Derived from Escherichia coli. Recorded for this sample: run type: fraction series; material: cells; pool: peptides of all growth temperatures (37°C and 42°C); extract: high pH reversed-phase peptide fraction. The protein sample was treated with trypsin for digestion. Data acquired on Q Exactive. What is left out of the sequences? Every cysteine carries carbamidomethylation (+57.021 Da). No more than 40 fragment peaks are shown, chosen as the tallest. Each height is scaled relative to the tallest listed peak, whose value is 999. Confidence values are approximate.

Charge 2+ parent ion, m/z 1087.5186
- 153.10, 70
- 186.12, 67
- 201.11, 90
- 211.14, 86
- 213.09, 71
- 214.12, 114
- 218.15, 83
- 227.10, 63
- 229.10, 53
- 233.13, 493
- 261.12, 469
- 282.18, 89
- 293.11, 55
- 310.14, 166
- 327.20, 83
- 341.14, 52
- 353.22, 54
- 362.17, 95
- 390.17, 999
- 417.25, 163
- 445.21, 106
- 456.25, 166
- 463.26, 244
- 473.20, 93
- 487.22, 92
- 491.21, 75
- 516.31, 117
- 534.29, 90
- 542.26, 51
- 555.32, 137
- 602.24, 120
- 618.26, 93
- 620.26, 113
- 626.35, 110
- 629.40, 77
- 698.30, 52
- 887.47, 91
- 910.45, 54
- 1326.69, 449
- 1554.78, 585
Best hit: ETPYEPMPENVEEIVAQAK
Match confidence: 90%
Modified residues: none; Chemical formula: C95H148N22O34S; Monoisotopic mass: 2173.0249 Da; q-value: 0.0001; Taxon: Escherichia coli; Stretches of unproven order: E1-Y4, P6-M7, P8-E13, A16-Q17, A18-K19
Annotation:
y2+: 218.15
y4+: 417.25
y5+: 516.31
y6+: 629.40
y12+: 1326.69
y14+: 1554.78
b4+: 491.21
b5+: 620.26
b2-H2O+: 213.09
b3-H2O+: 310.14
b4-H2O+: 473.20
b5-H2O+: 602.24
int(PEN): 341.14
int(TPY): 362.17
int(PYE): 390.17
int(PYEP): 487.22
int(PYEPM): 618.26
int(PENVEE): 698.30